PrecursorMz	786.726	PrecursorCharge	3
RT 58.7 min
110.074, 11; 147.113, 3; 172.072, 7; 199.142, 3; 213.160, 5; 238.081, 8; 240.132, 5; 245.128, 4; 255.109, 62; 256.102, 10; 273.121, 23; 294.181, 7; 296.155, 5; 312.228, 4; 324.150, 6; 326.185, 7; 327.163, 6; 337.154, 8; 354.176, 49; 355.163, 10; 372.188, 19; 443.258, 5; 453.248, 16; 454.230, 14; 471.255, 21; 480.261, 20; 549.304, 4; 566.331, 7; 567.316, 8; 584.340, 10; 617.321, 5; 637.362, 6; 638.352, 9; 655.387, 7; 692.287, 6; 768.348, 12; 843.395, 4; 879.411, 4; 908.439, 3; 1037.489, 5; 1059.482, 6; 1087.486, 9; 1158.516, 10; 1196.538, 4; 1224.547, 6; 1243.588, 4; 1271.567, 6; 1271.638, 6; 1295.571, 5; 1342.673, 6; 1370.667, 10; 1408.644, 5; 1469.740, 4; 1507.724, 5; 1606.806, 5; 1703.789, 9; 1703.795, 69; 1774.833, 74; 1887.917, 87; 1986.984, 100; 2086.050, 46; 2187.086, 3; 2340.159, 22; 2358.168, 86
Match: NGTVVLAPSNPRDEYQHWFK, probability 99%
Elemental formula: C107H156N30O31 | Calculated monoisotopic mass: 2357.1553 Da | Matched intensity: 78% | Bond coverage: 12 of 19 | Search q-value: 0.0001 | Measured neutral mass: 2357.156 Da
Matched peaks: [(147.113, "y1"), (172.072, "b2"), (213.160, "internal VL"), (245.128, "a3"), (255.109, "b3-H2O"), (273.121, "b3"), (294.181, "y2"), (312.228, "internal VVL"), (354.176, "b4-H2O"), (355.163, "b4-NH3"), (372.188, "b4"), (443.258, "a5"), (453.248, "b5-H2O"), (454.230, "b5-NH3"), (471.255, "b5"), (480.261, "y3"), (566.331, "b6-H2O"), (567.316, "b6-NH3"), (584.340, "b6"), (617.321, "y4"), (637.362, "b7-H2O"), (638.352, "b7-NH3"), (843.395, "y13-H2O++"), (879.411, "y14-NH3++"), (908.439, "y6"), (1037.489, "y7"), (1703.795, "y13"), (1774.833, "y14"), (1887.917, "y15"), (1986.984, "y16"), (2086.050, "y17"), (2187.086, "y18"), (2358.168, "parent")]

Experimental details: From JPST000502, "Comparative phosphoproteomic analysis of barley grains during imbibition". Sample conditions: organism: Hordeum vulgare; strain: Golden Promise; material: embryo; extract: phosphopeptide enrichment (HAMMOC, titania). Protease used: trypsin. The measurements were made on TripleTOF 5600.